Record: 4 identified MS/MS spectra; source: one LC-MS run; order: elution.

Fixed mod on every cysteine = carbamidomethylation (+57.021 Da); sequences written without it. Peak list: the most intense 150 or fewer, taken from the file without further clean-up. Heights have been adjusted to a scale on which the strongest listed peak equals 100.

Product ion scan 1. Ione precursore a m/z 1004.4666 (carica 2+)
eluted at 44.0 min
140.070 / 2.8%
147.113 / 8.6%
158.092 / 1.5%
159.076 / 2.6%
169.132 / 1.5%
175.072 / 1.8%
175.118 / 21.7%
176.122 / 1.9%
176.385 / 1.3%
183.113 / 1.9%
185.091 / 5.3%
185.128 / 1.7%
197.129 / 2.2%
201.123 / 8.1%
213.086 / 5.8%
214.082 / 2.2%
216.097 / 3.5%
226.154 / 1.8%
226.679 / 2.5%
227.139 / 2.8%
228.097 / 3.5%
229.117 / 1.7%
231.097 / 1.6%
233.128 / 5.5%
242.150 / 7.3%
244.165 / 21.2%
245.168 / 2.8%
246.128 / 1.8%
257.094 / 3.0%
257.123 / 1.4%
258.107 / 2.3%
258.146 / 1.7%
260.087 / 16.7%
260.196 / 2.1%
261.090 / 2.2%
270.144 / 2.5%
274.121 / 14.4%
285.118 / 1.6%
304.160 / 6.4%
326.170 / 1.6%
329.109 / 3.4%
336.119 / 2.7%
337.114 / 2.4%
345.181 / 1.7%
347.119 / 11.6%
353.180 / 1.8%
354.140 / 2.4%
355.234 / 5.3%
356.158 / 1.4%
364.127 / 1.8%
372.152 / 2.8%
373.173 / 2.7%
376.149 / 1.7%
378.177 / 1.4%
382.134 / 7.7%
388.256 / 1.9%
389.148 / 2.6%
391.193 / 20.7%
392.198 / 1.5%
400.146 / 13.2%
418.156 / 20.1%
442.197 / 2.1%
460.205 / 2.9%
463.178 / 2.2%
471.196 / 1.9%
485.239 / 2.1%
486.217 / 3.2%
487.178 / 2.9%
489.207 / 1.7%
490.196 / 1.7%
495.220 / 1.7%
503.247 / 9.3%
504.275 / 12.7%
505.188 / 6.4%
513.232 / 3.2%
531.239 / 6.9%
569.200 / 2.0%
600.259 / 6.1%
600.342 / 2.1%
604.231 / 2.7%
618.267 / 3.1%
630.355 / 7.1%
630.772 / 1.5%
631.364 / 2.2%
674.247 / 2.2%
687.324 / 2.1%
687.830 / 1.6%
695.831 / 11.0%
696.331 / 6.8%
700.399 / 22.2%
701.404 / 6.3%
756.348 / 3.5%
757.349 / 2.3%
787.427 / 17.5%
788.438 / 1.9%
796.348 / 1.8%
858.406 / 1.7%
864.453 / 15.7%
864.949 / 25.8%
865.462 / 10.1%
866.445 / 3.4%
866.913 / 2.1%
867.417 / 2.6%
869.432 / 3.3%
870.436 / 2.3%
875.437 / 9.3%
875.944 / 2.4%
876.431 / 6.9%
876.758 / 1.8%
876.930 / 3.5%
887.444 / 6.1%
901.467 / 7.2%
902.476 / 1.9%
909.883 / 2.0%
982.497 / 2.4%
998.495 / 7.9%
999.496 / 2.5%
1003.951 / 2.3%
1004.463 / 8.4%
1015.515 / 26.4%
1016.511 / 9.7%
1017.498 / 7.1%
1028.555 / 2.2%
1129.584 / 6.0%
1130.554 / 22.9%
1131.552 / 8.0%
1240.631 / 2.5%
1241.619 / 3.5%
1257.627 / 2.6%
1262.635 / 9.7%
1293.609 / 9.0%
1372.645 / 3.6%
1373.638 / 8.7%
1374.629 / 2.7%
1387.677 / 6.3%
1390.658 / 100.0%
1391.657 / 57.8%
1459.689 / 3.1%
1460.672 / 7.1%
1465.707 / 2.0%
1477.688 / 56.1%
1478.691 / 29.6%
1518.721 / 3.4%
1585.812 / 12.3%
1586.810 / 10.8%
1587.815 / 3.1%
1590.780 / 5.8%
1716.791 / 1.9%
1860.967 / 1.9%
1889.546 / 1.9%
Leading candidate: ASSGDISPYDNNSPVLSER
Assignment confidence: 99%
Monoisotopic mass: 2006.9181 Da; Mass error: +0.3 ppm; Observed mass: 2006.919 Da
Fragment annotation: 175.118 -> y1 | 304.160 -> y2 | 391.193 -> y3 | 504.275 -> y4 | 700.399 -> y6 | 787.427 -> y7 | 901.467 -> y8 | 1015.515 -> y9 | 1130.554 -> y10 | 1293.609 -> y11 | 1390.658 -> y12 | 695.831 -> y12²⁺ | 1477.688 -> y13 | 1590.780 -> y14 | 159.076 -> b2 | 418.156 -> b5 | 531.239 -> b6 | 618.267 -> b7 | 158.092 -> y1-NH3 | 998.495 -> y9-NH3 | 1372.645 -> y12-H2O | 1373.638 -> y12-NH3 | 687.324 -> y12-NH3²⁺ | 1459.689 -> y13-H2O | 1460.672 -> y13-NH3 | 228.097 -> b3-H2O | 285.118 -> b4-H2O | 400.146 -> b5-H2O | 513.232 -> b6-H2O | 600.259 -> b7-H2O | 503.247 -> a6 | 1004.463 -> prec²⁺ | 169.132 -> internal PV-CO | 175.072 -> internal SS | 183.113 -> internal IS-H2O | 185.091 -> internal SP | 197.129 -> internal PV | 201.123 -> internal IS | 229.117 -> internal DI | 260.087 -> internal SGD | 347.119 -> internal SSGD | 373.173 -> internal SGDI | 376.149 -> internal PYD | 463.178 -> internal SPYD | 604.231 -> internal PYDNN | 176.122 -> y1 13C | 261.090 -> internal SGD 13C | 392.198 -> y3 13C | 687.830 -> y12-NH3²⁺ 13C | 696.331 -> y12²⁺ 13C | 701.404 -> y6 13C | 902.476 -> y8 13C | 999.496 -> y9-NH3 13C | 1016.511 -> y9 13C | 1131.552 -> y10 13C | 1391.657 -> y12 13C | 1478.691 -> y13 13C

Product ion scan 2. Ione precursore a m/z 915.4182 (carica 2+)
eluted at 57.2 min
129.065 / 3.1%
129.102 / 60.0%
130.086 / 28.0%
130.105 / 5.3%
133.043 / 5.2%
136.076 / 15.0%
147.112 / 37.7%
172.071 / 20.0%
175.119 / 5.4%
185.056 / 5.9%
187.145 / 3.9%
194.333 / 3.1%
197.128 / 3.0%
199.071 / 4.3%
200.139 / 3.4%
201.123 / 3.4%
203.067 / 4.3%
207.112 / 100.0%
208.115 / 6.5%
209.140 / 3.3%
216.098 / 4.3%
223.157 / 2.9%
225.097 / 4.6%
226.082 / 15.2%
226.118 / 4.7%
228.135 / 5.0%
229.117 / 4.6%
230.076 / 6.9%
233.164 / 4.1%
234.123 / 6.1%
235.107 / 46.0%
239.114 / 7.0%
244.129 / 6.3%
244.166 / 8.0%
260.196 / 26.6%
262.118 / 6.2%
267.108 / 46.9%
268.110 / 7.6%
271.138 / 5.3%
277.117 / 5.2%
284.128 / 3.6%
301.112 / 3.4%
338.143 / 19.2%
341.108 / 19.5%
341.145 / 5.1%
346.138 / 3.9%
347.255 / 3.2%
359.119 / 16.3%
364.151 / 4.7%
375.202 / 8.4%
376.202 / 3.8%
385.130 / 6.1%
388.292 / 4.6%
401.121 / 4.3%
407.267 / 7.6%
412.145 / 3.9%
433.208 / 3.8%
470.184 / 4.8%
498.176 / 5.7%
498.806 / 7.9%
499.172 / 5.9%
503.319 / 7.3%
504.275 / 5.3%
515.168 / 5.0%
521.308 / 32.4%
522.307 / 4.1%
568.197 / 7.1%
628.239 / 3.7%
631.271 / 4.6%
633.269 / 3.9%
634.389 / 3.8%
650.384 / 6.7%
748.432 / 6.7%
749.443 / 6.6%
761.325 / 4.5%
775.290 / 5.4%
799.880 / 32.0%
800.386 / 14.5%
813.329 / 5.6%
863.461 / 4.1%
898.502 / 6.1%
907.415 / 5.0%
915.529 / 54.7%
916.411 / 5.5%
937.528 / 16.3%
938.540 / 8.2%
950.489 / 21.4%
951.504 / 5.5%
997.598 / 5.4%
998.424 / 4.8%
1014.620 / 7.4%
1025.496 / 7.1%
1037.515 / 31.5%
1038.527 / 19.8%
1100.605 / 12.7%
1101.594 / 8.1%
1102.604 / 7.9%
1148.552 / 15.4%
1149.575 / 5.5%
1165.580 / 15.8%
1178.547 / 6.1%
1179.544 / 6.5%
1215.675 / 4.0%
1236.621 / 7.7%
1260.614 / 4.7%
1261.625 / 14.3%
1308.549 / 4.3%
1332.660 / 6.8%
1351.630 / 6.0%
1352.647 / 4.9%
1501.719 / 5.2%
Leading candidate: SFENDAQSSDNINFLK isolated at M+1
Assignment confidence: 85%
Monoisotopic mass: 1827.8275 Da; Observed mass: 1828.822 Da (M+1 peak)
Fragment annotation: 147.112 -> y1 | 260.196 -> y2 | 407.267 -> y3 | 521.308 -> y4 | 634.389 -> y5 | 748.432 -> y6 | 863.461 -> y7 | 950.489 -> y8 | 1037.515 -> y9 | 1165.580 -> y10 | 1236.621 -> y11 | 1351.630 -> y12 | 235.107 -> b2 | 364.151 -> b3 | 129.102 -> y1-H2O | 130.086 -> y1-NH3 | 504.275 -> y4-NH3 | 1148.552 -> y10-NH3 | 346.138 -> b3-H2O | 775.290 -> b7-NH3 | 207.112 -> a2 | 301.112 -> internal NDA | 341.108 -> internal END-H2O | 359.119 -> internal END | 375.202 -> internal INF | 130.105 -> y1-H2O 13C | 208.115 -> a2 13C | 376.202 -> internal INF 13C | 522.307 -> y4 13C | 1038.527 -> y9 13C

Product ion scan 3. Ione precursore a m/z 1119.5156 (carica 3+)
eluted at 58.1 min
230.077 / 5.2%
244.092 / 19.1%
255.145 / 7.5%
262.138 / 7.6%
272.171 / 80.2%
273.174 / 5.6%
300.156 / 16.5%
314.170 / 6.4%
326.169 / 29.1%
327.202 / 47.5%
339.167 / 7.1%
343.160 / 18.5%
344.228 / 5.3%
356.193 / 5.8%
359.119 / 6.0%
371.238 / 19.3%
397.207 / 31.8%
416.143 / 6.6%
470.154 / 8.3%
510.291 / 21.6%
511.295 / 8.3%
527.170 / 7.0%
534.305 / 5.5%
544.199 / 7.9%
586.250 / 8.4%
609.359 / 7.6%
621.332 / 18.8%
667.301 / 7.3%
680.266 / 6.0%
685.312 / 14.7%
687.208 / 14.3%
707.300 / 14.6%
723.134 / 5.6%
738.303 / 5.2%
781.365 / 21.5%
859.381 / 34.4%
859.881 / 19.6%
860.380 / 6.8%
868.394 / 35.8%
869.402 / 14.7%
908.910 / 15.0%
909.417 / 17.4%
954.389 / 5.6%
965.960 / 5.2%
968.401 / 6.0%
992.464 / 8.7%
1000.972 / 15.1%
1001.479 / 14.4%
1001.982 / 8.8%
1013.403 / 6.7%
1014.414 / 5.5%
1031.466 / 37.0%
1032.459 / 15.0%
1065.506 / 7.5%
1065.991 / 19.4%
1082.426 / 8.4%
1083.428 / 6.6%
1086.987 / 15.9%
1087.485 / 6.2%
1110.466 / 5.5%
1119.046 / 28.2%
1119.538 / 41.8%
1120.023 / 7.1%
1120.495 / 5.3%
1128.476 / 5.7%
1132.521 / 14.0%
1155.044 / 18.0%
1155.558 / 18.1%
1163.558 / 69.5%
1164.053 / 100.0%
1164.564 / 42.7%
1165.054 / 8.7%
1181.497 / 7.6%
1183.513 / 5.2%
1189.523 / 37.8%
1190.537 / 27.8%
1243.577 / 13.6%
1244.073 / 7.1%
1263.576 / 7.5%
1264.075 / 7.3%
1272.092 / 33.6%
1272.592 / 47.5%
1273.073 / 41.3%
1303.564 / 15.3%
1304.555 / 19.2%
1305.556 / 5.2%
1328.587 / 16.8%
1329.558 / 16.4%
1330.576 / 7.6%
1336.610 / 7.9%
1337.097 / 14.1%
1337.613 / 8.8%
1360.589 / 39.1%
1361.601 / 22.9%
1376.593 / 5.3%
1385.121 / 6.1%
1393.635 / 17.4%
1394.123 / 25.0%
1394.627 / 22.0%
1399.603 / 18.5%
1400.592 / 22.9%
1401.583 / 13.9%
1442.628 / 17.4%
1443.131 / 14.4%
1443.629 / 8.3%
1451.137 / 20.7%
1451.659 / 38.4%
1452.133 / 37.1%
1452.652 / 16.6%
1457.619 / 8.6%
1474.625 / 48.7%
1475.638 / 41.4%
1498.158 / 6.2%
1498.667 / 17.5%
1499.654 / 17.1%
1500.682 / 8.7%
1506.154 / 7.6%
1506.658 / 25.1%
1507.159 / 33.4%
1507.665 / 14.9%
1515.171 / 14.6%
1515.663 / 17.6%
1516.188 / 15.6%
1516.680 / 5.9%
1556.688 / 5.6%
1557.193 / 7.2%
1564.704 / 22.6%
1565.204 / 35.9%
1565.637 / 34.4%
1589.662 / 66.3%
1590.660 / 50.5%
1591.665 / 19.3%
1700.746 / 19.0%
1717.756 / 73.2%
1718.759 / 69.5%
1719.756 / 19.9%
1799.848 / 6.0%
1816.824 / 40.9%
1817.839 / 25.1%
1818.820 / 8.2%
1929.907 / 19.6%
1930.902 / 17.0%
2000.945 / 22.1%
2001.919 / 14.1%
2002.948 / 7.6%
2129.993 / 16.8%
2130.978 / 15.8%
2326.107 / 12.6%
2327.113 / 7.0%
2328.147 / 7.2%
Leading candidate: VQVQDNEGCPVEALVKDNGNGTYSCSYVPR isolated at M+1
Assignment confidence: 90%
Monoisotopic mass: 3354.5245 Da; Observed mass: 3355.525 Da (M+1 peak)
Fragment annotation: 272.171 -> y2 | 371.238 -> y3 | 534.305 -> y4 | 621.332 -> y5 | 781.365 -> y6 | 868.394 -> y7 | 1031.466 -> y8 | 1132.521 -> y9 | 1189.523 -> y10 | 1303.564 -> y11 | 1360.589 -> y12 | 1474.625 -> y13 | 1589.662 -> y14 | 1717.756 -> y15 | 859.381 -> y15²⁺ | 1816.824 -> y16 | 908.910 -> y16²⁺ | 1929.907 -> y17 | 2000.945 -> y18 | 1000.972 -> y18²⁺ | 2129.993 -> y19 | 1065.506 -> y19²⁺ | 2326.107 -> y21 | 1163.558 -> y21²⁺ | 1243.577 -> y22²⁺ | 1272.092 -> y23²⁺ | 1336.610 -> y24²⁺ | 1393.635 -> y25²⁺ | 1451.137 -> y26²⁺ | 1515.171 -> y27²⁺ | 1564.704 -> y28²⁺ | 327.202 -> b3 | 255.145 -> y2-NH3 | 1457.619 -> y13-NH3 | 1700.746 -> y15-NH3 | 992.464 -> y18-NH3²⁺ | 1155.044 -> y21-NH3²⁺ | 1263.576 -> y23-NH3²⁺ | 1385.121 -> y25-NH3²⁺ | 1442.628 -> y26-NH3²⁺ | 1506.154 -> y27-H2O²⁺ | 1506.658 -> y27-NH3²⁺ | 667.301 -> b6-NH3 | 1013.403 -> b9-NH3 | 1110.466 -> b10-NH3 | 230.077 -> internal DN | 244.092 -> internal QD | 300.156 -> internal VEA | 314.170 -> internal EAL | 326.169 -> internal PVE | 343.160 -> internal VQD | 356.193 -> internal QVQ | 359.119 -> internal DNE | 397.207 -> internal PVEA | 416.143 -> internal DNEG | 510.291 -> internal PVEAL | 609.359 -> internal PVEALV | 273.174 -> y2 13C | 511.295 -> internal PVEAL 13C | 859.881 -> y15²⁺ 13C | 860.380 -> y15²⁺ 13C2 | 869.402 -> y7 13C | 909.417 -> y16²⁺ 13C | 1001.479 -> y18²⁺ 13C | 1001.982 -> y18²⁺ 13C2 | 1014.414 -> b9-NH3 13C | 1164.053 -> y21²⁺ 13C | 1164.564 -> y21²⁺ 13C2 | 1190.537 -> y10 13C | 1244.073 -> y22²⁺ 13C | 1264.075 -> y23-NH3²⁺ 13C | 1272.592 -> y23²⁺ 13C | 1361.601 -> y12 13C | 1443.131 -> y26-NH3²⁺ 13C | 1443.629 -> y26-NH3²⁺ 13C2 | 1475.638 -> y13 13C | 1507.159 -> y27-NH3²⁺ 13C | 1507.665 -> y27-NH3²⁺ 13C2 | 1515.663 -> y27²⁺ 13C | 1565.204 -> y28²⁺ 13C | 1590.660 -> y14 13C | 1591.665 -> y14 13C2 | 1718.759 -> y15 13C | 1719.756 -> y15 13C2 | 1817.839 -> y16 13C | 1930.902 -> y17 13C | 2327.113 -> y21 13C

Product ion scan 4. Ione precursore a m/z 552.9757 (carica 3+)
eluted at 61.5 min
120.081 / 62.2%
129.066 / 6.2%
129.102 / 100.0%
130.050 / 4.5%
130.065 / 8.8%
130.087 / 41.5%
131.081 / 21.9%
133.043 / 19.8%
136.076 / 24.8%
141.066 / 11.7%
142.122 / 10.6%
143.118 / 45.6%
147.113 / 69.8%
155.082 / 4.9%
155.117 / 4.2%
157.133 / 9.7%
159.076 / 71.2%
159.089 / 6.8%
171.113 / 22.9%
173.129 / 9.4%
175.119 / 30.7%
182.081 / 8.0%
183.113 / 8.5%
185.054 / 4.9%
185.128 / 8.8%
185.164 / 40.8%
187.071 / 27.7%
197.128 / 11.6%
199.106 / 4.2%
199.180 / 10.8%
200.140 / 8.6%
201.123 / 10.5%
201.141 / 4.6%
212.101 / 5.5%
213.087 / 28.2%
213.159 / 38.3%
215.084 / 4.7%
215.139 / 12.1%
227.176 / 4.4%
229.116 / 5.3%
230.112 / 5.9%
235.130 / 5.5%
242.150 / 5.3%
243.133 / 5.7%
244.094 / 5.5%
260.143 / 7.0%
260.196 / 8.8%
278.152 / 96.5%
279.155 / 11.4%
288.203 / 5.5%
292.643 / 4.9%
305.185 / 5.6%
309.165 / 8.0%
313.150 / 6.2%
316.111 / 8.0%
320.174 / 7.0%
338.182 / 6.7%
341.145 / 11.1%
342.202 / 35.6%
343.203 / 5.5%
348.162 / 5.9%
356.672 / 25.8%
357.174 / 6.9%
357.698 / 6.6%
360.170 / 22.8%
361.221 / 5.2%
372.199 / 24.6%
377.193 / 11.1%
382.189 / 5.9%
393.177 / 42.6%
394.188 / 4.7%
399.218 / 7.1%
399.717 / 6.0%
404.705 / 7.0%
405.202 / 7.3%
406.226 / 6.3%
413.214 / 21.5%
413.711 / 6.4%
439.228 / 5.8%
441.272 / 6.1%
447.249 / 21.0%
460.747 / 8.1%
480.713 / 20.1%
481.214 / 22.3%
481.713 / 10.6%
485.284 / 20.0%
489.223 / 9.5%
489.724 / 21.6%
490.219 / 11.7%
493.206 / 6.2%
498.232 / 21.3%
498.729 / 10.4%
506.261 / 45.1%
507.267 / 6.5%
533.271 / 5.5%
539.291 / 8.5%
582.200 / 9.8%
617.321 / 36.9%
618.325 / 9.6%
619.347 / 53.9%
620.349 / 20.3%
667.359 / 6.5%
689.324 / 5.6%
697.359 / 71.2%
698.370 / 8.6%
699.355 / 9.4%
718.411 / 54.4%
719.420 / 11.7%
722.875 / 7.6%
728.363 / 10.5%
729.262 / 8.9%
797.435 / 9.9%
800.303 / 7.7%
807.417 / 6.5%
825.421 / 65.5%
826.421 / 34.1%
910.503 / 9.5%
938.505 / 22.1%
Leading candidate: GTGRIPDQLVILDMK isolated at M+1
Assignment confidence: 90%
Monoisotopic mass: 1654.9076 Da; Observed mass: 1655.905 Da (M+1 peak)
Fragment annotation: 147.113 -> y1 | 278.152 -> y2 | 393.177 -> y3 | 506.261 -> y4 | 619.347 -> y5 | 718.411 -> y6 | 159.076 -> b2 | 372.199 -> b4 | 485.284 -> b5 | 697.359 -> b7 | 825.421 -> b8 | 413.214 -> b8²⁺ | 938.505 -> b9 | 129.102 -> y1-H2O | 130.087 -> y1-NH3 | 260.143 -> y2-H2O | 141.066 -> b2-H2O | 807.417 -> b8-H2O | 404.705 -> b8-NH3²⁺ | 460.747 -> b9-H2O²⁺ | 131.081 -> a2 | 910.503 -> a9 | 185.164 -> internal LV-CO | 199.180 -> internal IL-CO | 201.123 -> internal LD-CO | 213.087 -> internal PD | 213.159 -> internal LV | 227.176 -> internal IL | 229.116 -> internal LD | 242.150 -> internal QL | 244.094 -> internal DQ | 341.145 -> internal PDQ | 342.202 -> internal ILD | 357.174 -> internal DQL | 441.272 -> internal VILD | 279.155 -> y2 13C | 343.203 -> internal ILD 13C | 507.267 -> y4 13C | 620.349 -> y5 13C | 719.420 -> y6 13C | 826.421 -> b8 13C

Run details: The origin of the sample is Homo sapiens. Proteomic study of a single rheumatoid arthritis patient with inadequate response to DMARDs, sampled before and after 4 months of IL6 receptor inhibition with tocilizumab. Five leukocyte populations (CD14, CD4, CD8, CD19, CD56) were isolated by positive enrichment and profiled, with three replicate runs per population and time point. The sample: clinical group: rheumatoid arthritis; material: CD56+ NK cells; method: LC-MS/MS Q Exactive. The digestion used trypsin. Ions fragmented via HCD.